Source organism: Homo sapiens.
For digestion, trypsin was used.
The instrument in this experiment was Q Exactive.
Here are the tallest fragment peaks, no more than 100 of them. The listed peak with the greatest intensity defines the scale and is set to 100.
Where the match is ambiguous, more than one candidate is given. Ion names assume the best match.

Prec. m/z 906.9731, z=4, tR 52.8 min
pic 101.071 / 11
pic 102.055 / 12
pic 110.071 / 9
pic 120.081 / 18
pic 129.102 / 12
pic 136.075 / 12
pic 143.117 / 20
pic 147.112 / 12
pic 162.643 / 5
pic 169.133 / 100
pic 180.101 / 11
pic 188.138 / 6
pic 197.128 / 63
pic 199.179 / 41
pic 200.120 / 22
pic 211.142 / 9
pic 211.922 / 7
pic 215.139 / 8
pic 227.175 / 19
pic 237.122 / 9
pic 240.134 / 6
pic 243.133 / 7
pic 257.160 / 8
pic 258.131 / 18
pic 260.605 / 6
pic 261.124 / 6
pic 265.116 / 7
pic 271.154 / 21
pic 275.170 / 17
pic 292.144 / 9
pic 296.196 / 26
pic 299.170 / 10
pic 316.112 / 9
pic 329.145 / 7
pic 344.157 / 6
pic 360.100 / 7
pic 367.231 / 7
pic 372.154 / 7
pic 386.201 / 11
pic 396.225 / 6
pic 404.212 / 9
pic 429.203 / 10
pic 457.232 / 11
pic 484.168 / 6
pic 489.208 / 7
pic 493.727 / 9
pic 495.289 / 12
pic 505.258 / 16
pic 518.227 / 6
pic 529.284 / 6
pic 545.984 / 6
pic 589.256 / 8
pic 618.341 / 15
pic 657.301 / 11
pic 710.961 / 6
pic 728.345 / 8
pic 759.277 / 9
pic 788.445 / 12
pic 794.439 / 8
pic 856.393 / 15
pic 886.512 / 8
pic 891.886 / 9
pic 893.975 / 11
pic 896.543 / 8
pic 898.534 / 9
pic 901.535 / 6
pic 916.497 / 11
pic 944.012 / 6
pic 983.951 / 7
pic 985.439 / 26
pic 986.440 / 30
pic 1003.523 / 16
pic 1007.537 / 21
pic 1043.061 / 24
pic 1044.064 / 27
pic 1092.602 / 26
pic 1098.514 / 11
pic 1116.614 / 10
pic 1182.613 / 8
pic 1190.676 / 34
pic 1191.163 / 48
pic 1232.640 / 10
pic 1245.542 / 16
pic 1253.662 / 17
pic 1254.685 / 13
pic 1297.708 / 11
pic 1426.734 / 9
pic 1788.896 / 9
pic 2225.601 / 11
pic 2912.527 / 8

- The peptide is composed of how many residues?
  34 residues in total.

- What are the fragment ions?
  * 101.071 = imm. Q
* 102.055 = imm. E
* 110.071 = imm. H
* 120.081 = imm. F
* 129.102 = y1-H2O
* 147.112 = y1
* 199.179 = a2
* 227.175 = b2
* 257.160 = y2-H2O
* 275.170 = y2
* 296.196 = int(PVV)
* 299.170 = int(QAV)
* 316.112 = int(DEA)
* 329.145 = int(AQE)
* 360.100 = int(DDE)
* 367.231 = int(PVVA)
* 386.201 = y3-H2O
* 404.212 = y3
* 457.232 = b4
* 495.289 = int(PVVAGA)
* 505.258 = y4
* 518.227 = int(QELM(ox))
* 618.341 = y5
* 657.301 = b6
* 728.345 = b7
* 788.445 = y7
* 856.393 = b8
* 893.975 = y16++
* 916.497 = y8
* 985.439 = b9
* 986.440 = b9 isotope
* 1003.523 = y9
* 1007.537 = y19++
* 1043.061 = y20++
* 1092.602 = y21++
* 1098.514 = b10
* 1116.614 = y10
* 1190.676 = y23++
* 1245.542 = b11
* 1253.662 = y11

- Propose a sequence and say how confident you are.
  ILDDEAAQELM(ox)PVVAGAVFTLTAHLSQAVLTEQK [99%]

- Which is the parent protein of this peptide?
  Nuclear pore complex protein Nup205 (NUP205, Q92621), residues 1322 to 1355.